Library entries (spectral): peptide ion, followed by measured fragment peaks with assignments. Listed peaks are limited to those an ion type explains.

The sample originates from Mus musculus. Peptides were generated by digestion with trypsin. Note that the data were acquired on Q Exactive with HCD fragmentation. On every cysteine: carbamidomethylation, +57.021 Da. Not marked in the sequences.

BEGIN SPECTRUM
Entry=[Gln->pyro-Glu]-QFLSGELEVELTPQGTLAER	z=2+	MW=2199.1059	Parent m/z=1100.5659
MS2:
(173.129, 30) (internal LS-CO),
(175.120, 60) (y1),
(183.113, 33) (internal LS-H2O),
(201.123, 47) (internal LS),
(243.133, 100) (internal EL),
(274.104, 184) (internal SGE),
(300.155, 42) (internal GEL),
(304.161, 63) (y2),
(372.191, 148) (b3),
(375.199, 46) (y3),
(387.188, 126) (internal LSGE),
(459.225, 132) (b4),
(471.246, 47) (internal ELEV),
(488.287, 49) (y4),
(498.235, 173) (b5-H2O),
(627.276, 48) (b6-H2O),
(629.316, 56) (y6-NH3),
(645.289, 412) (b6),
(758.371, 195) (b7),
(871.463, 1000) (y8),
(887.415, 258) (b8),
(972.509, 483) (y9),
(986.480, 67) (b9),
(1085.592, 205) (y10),
(1196.637, 66) (y11-H2O),
(1214.634, 430) (y11),
(1313.710, 205) (y12),
(1424.749, 50) (y13-H2O),
(1442.747, 190) (y13),
(1555.842, 64) (y14)
END SPECTRUM
P(correct): 0.99

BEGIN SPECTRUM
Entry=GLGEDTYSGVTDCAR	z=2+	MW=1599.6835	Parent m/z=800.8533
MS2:
(136.076, 58) (immonium Y),
(143.118, 284) (a2),
(159.076, 47) (internal GE-CO),
(171.113, 205) (b2),
(175.119, 147) (y1),
(187.072, 285) (internal GE),
(189.087, 48) (internal DT-CO),
(217.082, 81) (internal DT),
(228.134, 182) (b3),
(245.078, 45) (internal ED),
(284.087, 43) (internal GED-H2O),
(300.154, 53) (internal LGE),
(302.098, 132) (internal GED),
(329.184, 92) (a4),
(357.178, 86) (b4),
(403.143, 47) (internal GEDT),
(406.187, 160) (y3),
(415.183, 51) (internal LGED),
(444.208, 45) (a5),
(472.206, 84) (b5),
(521.208, 121) (y4),
(555.239, 56) (b6-H2O),
(573.253, 77) (b6),
(622.265, 387) (y5),
(706.796, 70) (y13-H2O++),
(718.306, 95) (b7-H2O),
(721.334, 82) (y6),
(778.354, 541) (y7),
(791.845, 86) (precursor-H2O++),
(865.384, 1000) (y8),
(1028.450, 512) (y9),
(1129.489, 283) (y10),
(1244.522, 315) (y11),
(1430.586, 140) (y13)
END SPECTRUM
P(correct): 0.99

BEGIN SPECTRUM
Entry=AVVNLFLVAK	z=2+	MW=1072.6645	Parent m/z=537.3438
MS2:
(84.081, 37) (immonium K-NH3),
(86.097, 607) (immonium L/I),
(120.081, 118) (immonium F),
(129.102, 77) (y1-H2O),
(130.086, 56) (y1-NH3),
(143.118, 1000) (a2),
(147.113, 107) (y1),
(171.113, 656) (b2),
(171.149, 47) (internal VV-CO),
(199.144, 27) (internal VV),
(200.139, 38) (y2-H2O),
(201.124, 23) (y2-NH3),
(214.119, 154) (internal VN),
(218.150, 126) (y2),
(228.134, 40) (internal NL),
(233.165, 24) (internal LF-CO),
(261.160, 49) (internal LF),
(270.182, 39) (b3),
(317.218, 96) (y3),
(327.202, 51) (internal VNL),
(360.228, 30) (internal FLV),
(374.245, 19) (internal LFL),
(375.204, 77) (internal NLF),
(430.303, 124) (y4),
(474.272, 27) (internal VNLF),
(488.288, 57) (internal NLFL),
(577.372, 117) (y5),
(690.458, 116) (y6),
(804.499, 241) (y7),
(886.538, 21) (y8-NH3),
(903.567, 231) (y8)
END SPECTRUM
P(correct): 0.99

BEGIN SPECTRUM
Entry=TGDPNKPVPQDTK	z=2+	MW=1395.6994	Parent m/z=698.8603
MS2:
(129.103, 460) (y1-H2O),
(130.086, 120) (y1-NH3),
(147.113, 346) (y1),
(159.077, 105) (b2),
(212.102, 290) (internal PN),
(226.120, 119) (internal PQ),
(230.150, 142) (y2-H2O),
(248.161, 835) (y2),
(274.103, 328) (b3),
(340.198, 448) (internal PNK),
(341.148, 122) (internal PQD),
(536.315, 180) (internal PNKPV),
(562.312, 586) (y10++),
(562.810, 682) (y10++ isotope),
(570.296, 112) (y5-H2O),
(588.302, 1000) (y5),
(613.291, 140) (b6),
(690.339, 233) (precursor-NH3++),
(784.424, 496) (y7),
(809.413, 325) (b8),
(912.511, 108) (y8),
(1149.537, 247) (b11)
END SPECTRUM
P(correct): 0.99

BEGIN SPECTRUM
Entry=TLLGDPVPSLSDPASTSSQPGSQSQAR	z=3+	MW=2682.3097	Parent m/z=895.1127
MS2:
(187.144, 187) (a2),
(197.129, 80) (b2-H2O),
(201.124, 49) (internal SL),
(215.140, 274) (b2),
(286.140, 69) (internal LGD),
(298.175, 63) (internal PSL),
(328.225, 54) (b3),
(381.213, 47) (internal PVPS),
(415.710, 282) (y8++),
(461.246, 56) (y4),
(470.727, 38) (y9-H2O++),
(482.258, 44) (b5-H2O),
(500.269, 65) (b5),
(696.393, 299) (b7),
(733.355, 98) (y7),
(830.413, 1000) (y8),
(958.465, 89) (y9),
(993.554, 50) (b10),
(994.482, 67) (y20++),
(1045.508, 96) (y10),
(1114.506, 47) (y11-H2O),
(1132.537, 199) (y11),
(1195.610, 101) (b12),
(1450.734, 60) (b15)
END SPECTRUM
P(correct): 0.99